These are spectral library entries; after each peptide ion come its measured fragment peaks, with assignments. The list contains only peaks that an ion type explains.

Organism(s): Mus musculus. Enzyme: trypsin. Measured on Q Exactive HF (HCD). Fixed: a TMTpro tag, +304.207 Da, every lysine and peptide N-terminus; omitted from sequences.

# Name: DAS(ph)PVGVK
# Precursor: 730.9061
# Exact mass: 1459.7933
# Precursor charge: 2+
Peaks
305.215 <0.240> = cleaved tag
420.242 <0.891> = b1
451.320 <0.778> = y1
463.284 <0.048> = a2
491.279 <0.177> = b2
550.389 <0.147> = y2
560.301 <1.000> = b3-H3PO4
589.399 <0.027> = y3-H2O
607.411 <0.691> = y3
657.354 <0.152> = b4-H3PO4
681.917 <0.490> = p-H3PO4²⁺
706.479 <0.079> = y4
756.422 <0.227> = b5-H3PO4
803.532 <0.441> = y5
813.443 <0.159> = b6-H3PO4
826.400 <0.027> = a5
854.398 <0.032> = b5
872.553 <0.066> = y6-H3PO4
912.513 <0.130> = b7-H3PO4
943.591 <0.176> = y7-H3PO4
END
Confidence in the match: near certain